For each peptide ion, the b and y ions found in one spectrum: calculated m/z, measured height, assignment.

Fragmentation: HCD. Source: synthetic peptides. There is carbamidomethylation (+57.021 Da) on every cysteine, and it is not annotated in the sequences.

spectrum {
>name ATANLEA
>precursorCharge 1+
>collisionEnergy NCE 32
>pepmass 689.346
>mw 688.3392
       M/Z          I Annotation
================================
   173.092       0.51         b2
   219.098       0.13         y2
   332.182       0.13         y3
   358.172       1.00         b4
   471.256       0.74         b5
   600.299       0.22         b6
}

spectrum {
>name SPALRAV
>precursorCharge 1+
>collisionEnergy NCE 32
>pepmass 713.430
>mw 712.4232
       M/Z          I Annotation
================================
   185.092       0.24         b2
   189.123       0.04         y2
   256.129       0.82         b3
   345.224       0.20         y3
   369.213       0.37         b4
   458.309       0.09         y4
   525.314       1.00         b5
   529.346       0.10         y5
   596.352       0.33         b6
   626.398       0.12         y6
}

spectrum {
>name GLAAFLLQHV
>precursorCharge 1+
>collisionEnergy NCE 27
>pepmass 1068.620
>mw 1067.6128
       M/Z          I Annotation
================================
   255.145       0.34         y2
   383.204       0.39         y3
   460.255       0.28         b5
   496.288       0.39         y4
   573.340       0.47         b6
   609.372       0.22         y5
   686.424       0.43         b7
   756.440       0.19         y6
   814.482       0.27         b8
   827.477       0.11         y7
   898.515       0.08         y8
   951.541       1.00         b9
}

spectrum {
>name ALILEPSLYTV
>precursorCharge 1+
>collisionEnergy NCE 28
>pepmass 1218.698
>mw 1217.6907
       M/Z          I Annotation
================================
   185.128       0.04         b2
   219.134       0.02         y2
   298.213       0.19         b3
   411.297       0.12         b4
   540.339       0.20         b5
   637.392       0.03         b6
   679.366       1.00         y6
   724.424       0.10         b7
   808.409       0.08         y7
   837.508       0.12         b8
   921.493       0.03         y8
  1000.571       0.10         b9
  1101.619       0.03        b10
}

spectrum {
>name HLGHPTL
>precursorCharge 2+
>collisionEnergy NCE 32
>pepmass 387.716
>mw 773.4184
       M/Z          I Annotation
================================
   132.102       0.10         y1
   223.119       0.13       b4++
   233.150       0.40         y2
   251.150       0.89         b2
   271.645       0.04       b5++
   308.172       0.85         b3
   322.169       0.17       b6++
   330.202       0.52         y3
   445.231       1.00         b4
   524.283       0.05         y5
   637.367       0.06         y6
}